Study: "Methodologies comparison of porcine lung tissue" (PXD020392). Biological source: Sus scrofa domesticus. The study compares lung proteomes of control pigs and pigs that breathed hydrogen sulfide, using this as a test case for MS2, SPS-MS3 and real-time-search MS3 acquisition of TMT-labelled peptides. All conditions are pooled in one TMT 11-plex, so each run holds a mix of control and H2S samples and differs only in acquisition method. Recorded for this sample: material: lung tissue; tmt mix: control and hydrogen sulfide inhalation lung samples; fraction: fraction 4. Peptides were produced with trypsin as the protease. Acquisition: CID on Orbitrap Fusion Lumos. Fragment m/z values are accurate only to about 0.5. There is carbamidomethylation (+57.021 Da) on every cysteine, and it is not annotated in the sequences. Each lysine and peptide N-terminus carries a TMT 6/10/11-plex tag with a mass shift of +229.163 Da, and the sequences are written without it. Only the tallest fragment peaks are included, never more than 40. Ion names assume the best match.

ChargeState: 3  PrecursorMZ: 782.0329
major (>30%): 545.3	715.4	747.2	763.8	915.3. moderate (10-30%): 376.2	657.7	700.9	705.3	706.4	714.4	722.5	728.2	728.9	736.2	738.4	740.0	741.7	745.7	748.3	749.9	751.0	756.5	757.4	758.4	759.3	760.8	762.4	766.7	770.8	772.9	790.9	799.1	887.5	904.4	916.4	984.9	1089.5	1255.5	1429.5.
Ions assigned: 376.2 (y_1) | 904.4 (y_6) | 1089.5 (y_9) | 545.3 (y_9²⁺) | 1429.5 (y_12) | 715.4 (y_12²⁺) | 747.2 (b_4) | 915.3 (b_6) | 1255.5 (b_9) | 657.7 (y_11-H2O²⁺) | 706.4 (y_12-H2O²⁺) | 741.7 (y_13-H2O²⁺) | 748.3 (b_4 iso1)
Likeliest peptide: ECNNPAPQN(+0.98)GGASCSGHK
Confidence in the match: probable
PTMs: deamidation on N9
Calculated mass: 2343.0738 Da
Explained intensity: 48%
Bond coverage: 5 of 17
Observed mass: 2343.077 Da
Order not fixed by the main ion series: E1-N4, P5-A6, P7-N9, G10-A12, S13-H17